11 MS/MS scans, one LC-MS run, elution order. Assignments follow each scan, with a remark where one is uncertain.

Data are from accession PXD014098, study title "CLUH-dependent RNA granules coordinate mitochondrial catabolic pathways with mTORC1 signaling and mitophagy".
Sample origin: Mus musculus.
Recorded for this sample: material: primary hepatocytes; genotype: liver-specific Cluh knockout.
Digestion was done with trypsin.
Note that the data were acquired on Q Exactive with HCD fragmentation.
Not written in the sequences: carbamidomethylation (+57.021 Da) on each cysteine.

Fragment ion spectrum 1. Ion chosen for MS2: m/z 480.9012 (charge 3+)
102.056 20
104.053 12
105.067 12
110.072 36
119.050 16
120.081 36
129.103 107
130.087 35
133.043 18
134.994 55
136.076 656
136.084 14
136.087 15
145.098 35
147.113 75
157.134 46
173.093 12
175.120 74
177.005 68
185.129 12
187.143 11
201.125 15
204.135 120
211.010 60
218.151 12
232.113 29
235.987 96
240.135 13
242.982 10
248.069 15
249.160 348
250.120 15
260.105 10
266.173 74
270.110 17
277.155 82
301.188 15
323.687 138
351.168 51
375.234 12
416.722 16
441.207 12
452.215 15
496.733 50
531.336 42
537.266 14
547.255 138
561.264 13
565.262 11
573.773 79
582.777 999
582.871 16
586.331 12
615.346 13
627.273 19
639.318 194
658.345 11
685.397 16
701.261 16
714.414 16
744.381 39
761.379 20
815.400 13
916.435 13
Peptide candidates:
1. YLATCADDRTVR	very high, 99%
Elemental formula: C59H97N19O21S | Cleavages seen: 10 of 11 | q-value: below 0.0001 | Protein: Transducin beta-like protein 2 (Tbl2, Q9R099) | Location: 100-111 | Order not shown by the fragments: T10-V11
Interpreted peaks:
  175.120 y1
  375.234 y3
  531.336 y4
  266.173 y4^2
  323.687 y5^2
  761.379 y6
  416.722 y7^2
  496.733 y8^2
  547.255 y9^2
  582.777 y10^2
  639.318 y11^2
  277.155 b2
  815.400 y7-NH3
  573.773 y10-H2O^2
  249.160 a2
  145.098 int(AT-CO)
  157.134 int(LA-CO)
  173.093 int(AT)
  185.129 int(LA)
  201.125 int(TV)
  133.043 imm C(cam)
  136.076 imm Y

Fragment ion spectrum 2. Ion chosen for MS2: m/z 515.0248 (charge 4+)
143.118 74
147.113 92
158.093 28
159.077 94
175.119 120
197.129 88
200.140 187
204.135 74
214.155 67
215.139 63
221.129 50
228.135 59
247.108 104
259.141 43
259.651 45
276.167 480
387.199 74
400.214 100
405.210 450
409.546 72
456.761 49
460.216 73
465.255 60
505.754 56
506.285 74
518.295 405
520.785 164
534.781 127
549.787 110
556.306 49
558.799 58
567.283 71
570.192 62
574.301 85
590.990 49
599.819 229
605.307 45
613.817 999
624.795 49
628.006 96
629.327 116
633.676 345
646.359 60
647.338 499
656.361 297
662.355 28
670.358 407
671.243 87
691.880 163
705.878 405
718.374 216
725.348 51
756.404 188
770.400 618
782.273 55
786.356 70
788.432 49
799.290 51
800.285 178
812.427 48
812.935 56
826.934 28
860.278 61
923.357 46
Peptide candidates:
1. SAQELRREQQLAEIETR	very high, 99%
Elemental formula: C84H145N29O31 | Cleavages seen: 10 of 16 | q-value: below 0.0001 | Protein: BOS complex subunit NOMO1 (Nomo1, Q6GQT9) | Location: 693-709 | Order not shown by the fragments: S1-A2, E4-Q9
Interpreted peaks:
  175.119 y1
  276.167 y2
  405.210 y3
  518.295 y4
  259.651 y4^2
  647.338 y5
  718.374 y6
  590.990 y14^3
  633.676 y15^3
  159.077 b2
  549.787 b9^2
  613.817 b10^2
  409.546 b10^3
  670.358 b11^2
  705.878 b12^2
  770.400 b13^2
  826.934 b14^2
  158.093 y1-NH3
  387.199 y3-H2O
  629.327 y5-H2O
  756.404 y12-NH3^2
  605.307 b10-NH3^2
  259.141 a3

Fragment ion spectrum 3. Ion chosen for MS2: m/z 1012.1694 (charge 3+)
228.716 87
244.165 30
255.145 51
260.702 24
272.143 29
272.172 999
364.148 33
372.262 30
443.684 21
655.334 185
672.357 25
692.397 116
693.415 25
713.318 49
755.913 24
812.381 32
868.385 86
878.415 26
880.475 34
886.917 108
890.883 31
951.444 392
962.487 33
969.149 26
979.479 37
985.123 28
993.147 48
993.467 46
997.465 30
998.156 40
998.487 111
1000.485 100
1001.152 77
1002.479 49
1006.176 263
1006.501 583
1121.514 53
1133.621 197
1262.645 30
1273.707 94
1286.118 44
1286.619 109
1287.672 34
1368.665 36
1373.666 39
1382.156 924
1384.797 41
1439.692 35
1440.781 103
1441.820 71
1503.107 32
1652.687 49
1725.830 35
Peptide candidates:
1. HGIRWVVIGDENYGEGSSREHAALEPR	low, 60%
2. none of these	low, 40%
Interpreted peaks:
  272.172 y2
  655.334 y12^2
  886.917 y16^2
  951.444 y17^2
  1286.118 y23^2
  1133.621 b10
  1262.645 b11
  1725.830 b15
  1121.514 b20^2
  1382.156 b25^2
  255.145 y2-NH3
  878.415 y16-NH3^2
  1373.666 b25-NH3^2
  1006.176 precursor-H2O^3
  1006.501 precursor-NH3^3
  1286.619 y23^2 M+1

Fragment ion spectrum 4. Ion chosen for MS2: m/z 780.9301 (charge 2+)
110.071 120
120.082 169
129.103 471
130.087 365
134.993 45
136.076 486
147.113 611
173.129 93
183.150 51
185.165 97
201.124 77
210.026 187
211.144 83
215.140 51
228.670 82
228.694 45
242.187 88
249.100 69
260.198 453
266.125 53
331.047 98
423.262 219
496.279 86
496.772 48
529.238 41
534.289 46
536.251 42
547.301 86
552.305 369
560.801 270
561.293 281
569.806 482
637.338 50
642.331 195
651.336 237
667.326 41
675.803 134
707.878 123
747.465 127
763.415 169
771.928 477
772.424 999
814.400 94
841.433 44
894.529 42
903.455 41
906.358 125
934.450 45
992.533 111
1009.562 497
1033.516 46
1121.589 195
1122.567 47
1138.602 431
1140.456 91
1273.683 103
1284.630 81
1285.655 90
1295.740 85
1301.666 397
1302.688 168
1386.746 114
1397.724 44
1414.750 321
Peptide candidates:
1. QHLRLVFDEYLK	very high, 99%
Elemental formula: C73H113N19O19 | Cleavages seen: 7 of 11 | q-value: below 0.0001 | Order not shown by the fragments: Q1-H2, L3-V6
Interpreted peaks:
  147.113 y1
  260.198 y2
  423.262 y3
  552.305 y4
  667.326 y5
  814.400 y6
  1295.740 y10
  266.125 b2
  747.465 b6
  894.529 b7
  1009.562 b8
  1138.602 b9
  569.806 b9^2
  1301.666 b10
  651.336 b10^2
  1414.750 b11
  707.878 b11^2
  129.103 y1-H2O
  130.087 y1-NH3
  242.187 y2-H2O
  534.289 y4-H2O
  249.100 b2-NH3
  992.533 b8-NH3
  496.279 b8-H2O^2
  496.772 b8-NH3^2
  560.801 b9-H2O^2
  561.293 b9-NH3^2
  1284.630 b10-NH3
  642.331 b10-H2O^2
  1397.724 b11-NH3
  771.928 precursor-H2O^2
  772.424 precursor-NH3^2
  110.071 imm H
  120.082 imm F
  136.076 imm Y

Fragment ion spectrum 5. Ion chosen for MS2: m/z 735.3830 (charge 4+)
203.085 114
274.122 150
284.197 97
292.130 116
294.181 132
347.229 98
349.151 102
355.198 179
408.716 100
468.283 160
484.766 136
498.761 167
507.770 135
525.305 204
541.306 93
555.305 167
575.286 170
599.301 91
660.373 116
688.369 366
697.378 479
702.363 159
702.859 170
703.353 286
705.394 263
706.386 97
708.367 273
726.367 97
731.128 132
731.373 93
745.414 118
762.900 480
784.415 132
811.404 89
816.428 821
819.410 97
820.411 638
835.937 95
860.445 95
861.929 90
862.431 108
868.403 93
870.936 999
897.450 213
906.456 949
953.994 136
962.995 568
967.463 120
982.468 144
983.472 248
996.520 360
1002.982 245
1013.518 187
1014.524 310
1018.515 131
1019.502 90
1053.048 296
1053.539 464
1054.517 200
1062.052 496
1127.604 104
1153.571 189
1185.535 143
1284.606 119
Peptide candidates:
1. IPSAVGYQPTLATDMGTMQERITTTKK	moderate, 75%
2. PISAVGYQPTLATDMGTMQERITTTKK	very low, 15%
Two adjacent residues could be the other way round.
Interpreted peaks for the leading candidate:
  697.378 y12^2
  762.900 y13^2
  820.411 y14^2
  870.936 y15^2
  906.456 y16^2
  962.995 y17^2
  1013.518 y18^2
  1062.052 y19^2
  708.367 y19^3
  468.283 b5
  525.305 b6
  688.369 b7
  816.428 b8
  1014.524 b10
  1127.604 b11
  811.404 y14-H2O^2
  861.929 y15-H2O^2
  862.431 y15-NH3^2
  897.450 y16-H2O^2
  953.994 y17-H2O^2
  1053.048 y19-H2O^2
  1053.539 y19-NH3^2
  996.520 b10-H2O
  660.373 a7
  731.128 precursor-NH3^4
  292.130 int(YQ)
  349.151 int(GYQ)
  355.198 int(PSAV)
  575.286 int(PSAVGY)
  599.301 int(PTLATD)
  731.373 precursor-NH3^4 M+1

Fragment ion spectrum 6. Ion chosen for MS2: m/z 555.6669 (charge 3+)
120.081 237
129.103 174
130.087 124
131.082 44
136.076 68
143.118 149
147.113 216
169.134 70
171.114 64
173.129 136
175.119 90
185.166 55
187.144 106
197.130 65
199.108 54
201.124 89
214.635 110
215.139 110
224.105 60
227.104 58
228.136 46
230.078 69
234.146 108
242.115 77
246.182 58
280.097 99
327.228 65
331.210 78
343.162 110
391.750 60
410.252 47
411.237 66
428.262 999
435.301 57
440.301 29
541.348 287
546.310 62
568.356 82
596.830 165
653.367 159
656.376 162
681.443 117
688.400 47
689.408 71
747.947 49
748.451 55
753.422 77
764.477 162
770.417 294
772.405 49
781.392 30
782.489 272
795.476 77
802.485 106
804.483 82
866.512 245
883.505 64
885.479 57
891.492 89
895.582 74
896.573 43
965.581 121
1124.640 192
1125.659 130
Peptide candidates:
1. GILRQITINDLPVGR	very high, 99%
Elemental formula: C73H129N23O21 | Cleavages seen: 12 of 14 | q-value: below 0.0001 | Protein: Peroxiredoxin-1 (Prdx1, P35700) | Location: 137-151 | Order not shown by the fragments: L3-R4, V13-G14
Interpreted peaks:
  175.119 y1
  331.210 y3
  428.262 y4
  214.635 y4^2
  541.348 y5
  656.376 y6
  770.417 y7
  883.505 y8
  747.947 y13^2
  804.483 y14^2
  171.114 b2
  440.301 b4
  568.356 b5
  681.443 b6
  782.489 b7
  391.750 b7^2
  895.582 b8
  1124.640 b10
  410.252 y4-H2O
  411.237 y4-NH3
  795.476 y14-H2O^2
  764.477 b7-H2O
  143.118 a2
  169.134 int(PV-CO)
  187.144 int(IT-CO)
  197.130 int(PV)
  215.139 int(IT)
  228.136 int(IN)
  230.078 int(ND)
  343.162 int(IND)
  748.451 y13^2 M+1

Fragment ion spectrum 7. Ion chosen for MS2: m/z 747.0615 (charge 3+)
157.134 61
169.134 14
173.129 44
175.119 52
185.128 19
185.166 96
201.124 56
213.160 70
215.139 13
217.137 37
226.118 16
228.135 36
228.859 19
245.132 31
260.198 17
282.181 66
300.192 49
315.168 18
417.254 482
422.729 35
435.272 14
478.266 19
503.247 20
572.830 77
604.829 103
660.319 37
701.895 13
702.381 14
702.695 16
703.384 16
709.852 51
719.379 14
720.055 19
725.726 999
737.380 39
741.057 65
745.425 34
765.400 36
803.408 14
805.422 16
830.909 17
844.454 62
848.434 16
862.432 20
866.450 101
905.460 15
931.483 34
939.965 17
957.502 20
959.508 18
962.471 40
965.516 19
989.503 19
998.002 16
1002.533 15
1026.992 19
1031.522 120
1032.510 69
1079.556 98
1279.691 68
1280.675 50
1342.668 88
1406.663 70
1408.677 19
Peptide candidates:
1. IMVSRSELDM(ox)LDIREIFR	high, 90%
Elemental formula: C96H163N27O30S2 | Cleavages seen: 6 of 17 | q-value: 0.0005 | Order not shown by the fragments: I1-M2, V3-E7, L8-D9, M10-D12, I13-E15, I16-F17
Interpreted peaks:
  175.119 y1
  435.272 y3
  417.254 y6^2
  604.829 y9^2
  245.132 b2
  803.408 b7
  1031.522 b9
  1406.663 b12
  703.384 y5-NH3
  572.830 y9-CH4SO^2
  939.965 y15-NH3^2
  989.503 y16-NH3^2
  1342.668 b12-CH4SO
  217.137 a2
  725.726 precursor-CH4SO^3
  741.057 precursor-H2O^3
Further peaks fit a co-eluting peptide: VLSINVTATAMMIK, charge 2, m/z 746.42; its peaks: b2 213.160, y2 260.198, b3 300.192, y7 765.400, y8 866.450, y9 965.516, y10 1079.556

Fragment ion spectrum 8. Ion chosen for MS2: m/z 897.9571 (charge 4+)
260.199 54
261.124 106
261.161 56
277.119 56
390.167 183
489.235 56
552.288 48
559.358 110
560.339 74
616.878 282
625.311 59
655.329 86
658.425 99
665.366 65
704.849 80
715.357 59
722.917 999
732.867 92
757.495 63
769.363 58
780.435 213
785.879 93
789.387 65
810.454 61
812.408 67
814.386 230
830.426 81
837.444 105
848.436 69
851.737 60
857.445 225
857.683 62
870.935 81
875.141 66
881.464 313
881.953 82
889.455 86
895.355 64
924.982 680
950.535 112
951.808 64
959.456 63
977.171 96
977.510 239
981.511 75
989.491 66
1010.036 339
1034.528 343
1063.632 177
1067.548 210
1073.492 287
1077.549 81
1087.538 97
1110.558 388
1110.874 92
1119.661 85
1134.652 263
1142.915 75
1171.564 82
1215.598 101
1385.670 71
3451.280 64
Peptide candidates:
1. YPEVGDVRVSFSYAGLSSDDPDLGPAHVVTVIAR	high, 90%
Elemental formula: C160H246N42O52 | Cleavages seen: 15 of 33 | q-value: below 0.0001 | Protein: Transmembrane protein 43 (Tmem43, Q9DBS1) | Location: 233-266 | Order not shown by the fragments: Y1-P2, G5-F11, S12-A14, S18-D19, P21-D22, G24-H27, T30-R34
Interpreted peaks:
  559.358 y5
  658.425 y6
  757.495 y7
  1119.661 y11
  560.339 y11^2
  616.878 y12^2
  722.917 y14^2
  780.435 y15^2
  881.464 y17^2
  924.982 y18^2
  981.511 y19^2
  1010.036 y20^2
  261.124 b2
  390.167 b3
  489.235 b4
  625.311 b11^2
  785.879 b14^2
  814.386 b15^2
  870.935 b16^2

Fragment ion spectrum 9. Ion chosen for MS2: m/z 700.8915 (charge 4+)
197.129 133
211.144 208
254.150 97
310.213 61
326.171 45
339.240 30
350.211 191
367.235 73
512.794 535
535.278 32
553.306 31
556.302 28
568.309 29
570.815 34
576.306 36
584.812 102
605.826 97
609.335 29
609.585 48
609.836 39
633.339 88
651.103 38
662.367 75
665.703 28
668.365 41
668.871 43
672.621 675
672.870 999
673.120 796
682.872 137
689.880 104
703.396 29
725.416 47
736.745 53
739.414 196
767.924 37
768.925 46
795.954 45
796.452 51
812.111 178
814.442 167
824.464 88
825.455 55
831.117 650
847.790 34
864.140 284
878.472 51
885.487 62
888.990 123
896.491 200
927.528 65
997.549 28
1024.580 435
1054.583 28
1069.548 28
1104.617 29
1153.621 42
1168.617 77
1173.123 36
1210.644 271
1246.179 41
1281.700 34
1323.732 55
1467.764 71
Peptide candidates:
1. IPVGPETLGRIMNVIGEPIDERGPIK	very high, 99%
Elemental formula: C124H210N34O37S | Cleavages seen: 17 of 25 | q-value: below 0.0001 | Protein: ATP synthase F(1) complex catalytic subunit beta, mitochondrial (Atp5f1b, P56480) | Location: 134-159 | Order not shown by the fragments: P5-E6, T7-L8, G9-M12, E21-P24
Interpreted peaks:
  350.211 y6^2
  814.442 y7
  927.528 y8
  1024.580 y9
  512.794 y9^2
  1153.621 y10
  1210.644 y11
  605.826 y11^2
  1323.732 y12
  662.367 y12^2
  768.925 y14^2
  997.549 y18^2
  1104.617 y20^2
  736.745 y20^3
  812.111 y22^3
  1246.179 y23^2
  831.117 y23^3
  864.140 y24^3
  896.491 y25^3
  672.621 y25^4
  211.144 b2
  310.213 b3
  367.235 b4
  689.880 b13^2
  739.414 b14^2
  795.954 b15^2
  824.464 b16^2
  888.990 b17^2
  847.790 b24^3
  885.487 b25^3
  339.240 y3-H2O
  568.309 y10-H2O^2
  703.396 y13-NH3^2
  197.129 int(PV)
  254.150 int(PVG)
  326.171 int(PID)
  672.870 y25^4 M+1
  673.120 y25^4 M+2
  796.452 b15^2 M+1

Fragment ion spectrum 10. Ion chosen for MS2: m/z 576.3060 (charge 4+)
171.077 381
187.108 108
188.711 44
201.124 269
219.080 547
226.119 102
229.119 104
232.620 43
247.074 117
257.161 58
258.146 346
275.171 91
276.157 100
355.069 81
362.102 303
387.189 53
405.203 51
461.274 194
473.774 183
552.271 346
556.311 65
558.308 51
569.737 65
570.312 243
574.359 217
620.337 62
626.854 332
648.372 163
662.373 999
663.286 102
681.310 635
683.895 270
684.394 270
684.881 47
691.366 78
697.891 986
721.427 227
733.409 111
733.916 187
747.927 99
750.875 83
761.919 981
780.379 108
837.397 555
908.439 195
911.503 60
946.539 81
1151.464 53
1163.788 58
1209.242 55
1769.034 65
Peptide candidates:
1. GRMEPIRWLLAAAGVEFEEK	very high, 99%
Elemental formula: C104H164N28O29S | Cleavages seen: 10 of 19 | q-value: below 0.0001 | Protein: Glutathione S-transferase A3 (Gsta3, P30115) | Location: 14-33 | Order not shown by the fragments: G1-L9, E19-K20
Interpreted peaks:
  276.157 y2
  405.203 y3
  552.271 y4
  681.310 y5
  780.379 y6
  837.397 y7
  908.439 y8
  570.312 b9^2
  626.854 b10^2
  662.373 b11^2
  697.891 b12^2
  733.409 b13^2
  761.919 b14^2
  258.146 y2-H2O
  387.189 y3-H2O
  201.124 int(VE-CO)
  229.119 int(VE)
  733.916 b13^2 M+1

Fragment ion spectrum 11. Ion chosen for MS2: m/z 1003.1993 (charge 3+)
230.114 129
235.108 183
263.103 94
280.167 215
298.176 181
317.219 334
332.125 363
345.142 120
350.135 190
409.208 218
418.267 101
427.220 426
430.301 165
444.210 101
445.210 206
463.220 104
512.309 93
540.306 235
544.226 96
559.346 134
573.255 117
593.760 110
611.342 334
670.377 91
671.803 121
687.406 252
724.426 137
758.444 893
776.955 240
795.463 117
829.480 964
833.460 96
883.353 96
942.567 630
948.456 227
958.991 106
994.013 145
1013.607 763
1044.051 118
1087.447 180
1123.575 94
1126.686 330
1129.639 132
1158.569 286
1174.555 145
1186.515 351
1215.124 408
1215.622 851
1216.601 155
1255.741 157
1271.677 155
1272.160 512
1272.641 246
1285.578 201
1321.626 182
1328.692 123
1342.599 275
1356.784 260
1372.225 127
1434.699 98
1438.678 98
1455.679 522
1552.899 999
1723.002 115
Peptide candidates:
1. TQDVEYM(ox)FGVVGIPVTEIALAAQELGIK	very high, 99%
Elemental formula: C136H219N31O43S | Cleavages seen: 21 of 27 | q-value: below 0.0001 | Order not shown by the fragments: T1-Q2, Y6-M7, F8-G9, P14-V15, G26-K28
Interpreted peaks:
  317.219 y3
  430.301 y4
  559.346 y5
  687.406 y6
  758.444 y7
  829.480 y8
  942.567 y9
  1013.607 y10
  1126.686 y11
  1255.741 y12
  1356.784 y13
  1552.899 y15
  776.955 y15^2
  1723.002 y17
  230.114 b2
  345.142 b3
  444.210 b4
  573.255 b5
  883.353 b7
  1087.447 b9
  1186.515 b10
  1285.578 b11
  1342.599 b12
  1455.679 b13
  670.377 y6-NH3
  1438.678 b13-NH3
  280.167 int(PVT-H2O)
  298.176 int(PVT)
  427.220 int(PVTE)
  540.306 int(PVTEI)
  611.342 int(PVTEIA)